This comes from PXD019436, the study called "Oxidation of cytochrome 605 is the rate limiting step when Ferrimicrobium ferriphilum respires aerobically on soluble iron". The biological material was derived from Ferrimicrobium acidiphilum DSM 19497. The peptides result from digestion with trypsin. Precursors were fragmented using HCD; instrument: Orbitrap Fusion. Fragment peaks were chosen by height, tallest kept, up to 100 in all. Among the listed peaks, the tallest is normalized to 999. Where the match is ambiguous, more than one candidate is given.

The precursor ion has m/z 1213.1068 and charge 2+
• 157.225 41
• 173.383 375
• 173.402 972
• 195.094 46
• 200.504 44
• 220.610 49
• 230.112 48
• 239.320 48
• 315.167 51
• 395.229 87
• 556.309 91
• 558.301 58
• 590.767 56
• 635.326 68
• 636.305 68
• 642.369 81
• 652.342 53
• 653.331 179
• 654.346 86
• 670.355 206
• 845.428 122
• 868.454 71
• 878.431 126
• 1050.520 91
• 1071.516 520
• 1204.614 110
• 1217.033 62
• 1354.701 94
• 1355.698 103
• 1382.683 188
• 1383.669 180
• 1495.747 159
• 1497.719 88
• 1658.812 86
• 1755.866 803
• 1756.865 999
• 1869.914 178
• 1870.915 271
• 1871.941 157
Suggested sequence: LGGVTQNPYLN(-17.03)LTPETWYFTK (prob. 40%)
Observed mass: 2424.199 Da
Matched peaks:
m/z 230.11: internal TQ
m/z 315.17: internal GGVT
m/z 395.23: y3
m/z 556.31: b6
m/z 652.34: b7-H2O
m/z 653.33: b7-NH3
m/z 670.36: b7
m/z 845.43: y6
m/z 878.43: y14++
m/z 1071.52: y8
m/z 1354.70: b13
m/z 1355.70: b13 M+1
m/z 1382.68: y11
m/z 1495.75: y12
m/z 1658.81: y13
m/z 1755.87: y14
m/z 1756.87: y14 M+1
m/z 1869.91: y15
m/z 1870.92: y15 M+1